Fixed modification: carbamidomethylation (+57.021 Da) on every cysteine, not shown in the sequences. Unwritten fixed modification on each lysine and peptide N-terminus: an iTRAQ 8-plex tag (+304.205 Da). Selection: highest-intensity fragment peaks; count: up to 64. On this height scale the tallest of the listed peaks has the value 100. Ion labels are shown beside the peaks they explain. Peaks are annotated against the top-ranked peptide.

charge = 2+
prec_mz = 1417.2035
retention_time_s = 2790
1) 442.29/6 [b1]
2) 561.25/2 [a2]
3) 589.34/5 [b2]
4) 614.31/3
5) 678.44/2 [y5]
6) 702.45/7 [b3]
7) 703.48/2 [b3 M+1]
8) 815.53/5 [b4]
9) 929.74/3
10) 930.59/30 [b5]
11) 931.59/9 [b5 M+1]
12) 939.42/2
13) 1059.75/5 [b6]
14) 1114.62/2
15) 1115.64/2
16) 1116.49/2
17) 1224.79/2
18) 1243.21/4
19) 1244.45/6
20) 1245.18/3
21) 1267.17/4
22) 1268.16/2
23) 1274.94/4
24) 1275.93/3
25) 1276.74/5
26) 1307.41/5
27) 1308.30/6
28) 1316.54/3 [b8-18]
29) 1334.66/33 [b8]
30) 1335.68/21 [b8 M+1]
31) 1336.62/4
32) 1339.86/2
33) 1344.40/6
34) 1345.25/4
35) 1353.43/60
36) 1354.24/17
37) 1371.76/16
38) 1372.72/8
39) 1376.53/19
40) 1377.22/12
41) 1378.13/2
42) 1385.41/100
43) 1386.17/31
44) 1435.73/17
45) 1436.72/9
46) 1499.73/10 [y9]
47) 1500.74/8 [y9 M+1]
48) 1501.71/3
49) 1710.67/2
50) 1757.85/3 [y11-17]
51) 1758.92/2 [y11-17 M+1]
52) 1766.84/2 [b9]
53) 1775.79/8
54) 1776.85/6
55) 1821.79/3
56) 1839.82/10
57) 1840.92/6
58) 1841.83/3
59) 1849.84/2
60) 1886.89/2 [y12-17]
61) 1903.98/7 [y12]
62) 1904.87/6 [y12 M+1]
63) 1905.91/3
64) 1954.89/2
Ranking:
1. HFILDECDKM[+15.9949]LEQLDM[+15.9949]R | 99%
Molecular formula: C107[13C]14H197N31[15N]2O38S3; Calculated monoisotopic mass: 2832.4070 Da; Error: -5.1 ppm; Explained intensity: 29%; Backbone bonds with an ion: 9 of 16; Source protein: Spliceosome RNA helicase Ddx39b (Ddx39b, Q63413); Protein positions: 192-208; Precursor neutral mass: 2832.392 Da

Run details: Taxonomy: Rattus rattus. Experimental condition: material: INS-1E insulinoma cells; strain: INS-1E. The proteins had been digested by trypsin. Peptides were fragmented with CID and the spectra were recorded on LTQ Orbitrap Velos. MS2 resolution: low (0.5 m/z tolerance).